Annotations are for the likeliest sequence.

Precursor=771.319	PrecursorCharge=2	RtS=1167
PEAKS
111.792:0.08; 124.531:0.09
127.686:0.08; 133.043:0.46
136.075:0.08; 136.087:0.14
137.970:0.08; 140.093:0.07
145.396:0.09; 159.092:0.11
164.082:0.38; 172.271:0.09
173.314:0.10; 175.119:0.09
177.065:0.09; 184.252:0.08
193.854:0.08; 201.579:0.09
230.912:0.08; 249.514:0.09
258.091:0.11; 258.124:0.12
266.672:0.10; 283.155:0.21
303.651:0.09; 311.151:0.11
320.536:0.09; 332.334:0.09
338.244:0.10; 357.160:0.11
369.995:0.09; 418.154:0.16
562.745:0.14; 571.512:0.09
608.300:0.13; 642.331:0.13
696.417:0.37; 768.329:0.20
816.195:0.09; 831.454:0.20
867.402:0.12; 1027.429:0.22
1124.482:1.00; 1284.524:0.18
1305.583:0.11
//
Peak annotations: 175.119: y1 +R, 608.300: y6, 768.329: y7 +C(cam), 867.402: y8 +V, 1027.429: y9 +C(cam), 1124.482: y10 +P, 562.745: y10++, 1284.524: y11 +C(cam), 258.124: b2 +WA, 418.154: b3 +C(cam), 357.160: internal PC(cam)V, 133.043: immonium C(cam), 159.092: immonium W
What it could be:
- WAC(cam)PC(cam)VC(cam)TGSSTR, confident
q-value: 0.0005
Order not shown by the fragments: W1-A2, T8-T12

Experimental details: The proteins underwent trypsin digestion. Acquired on Q Exactive.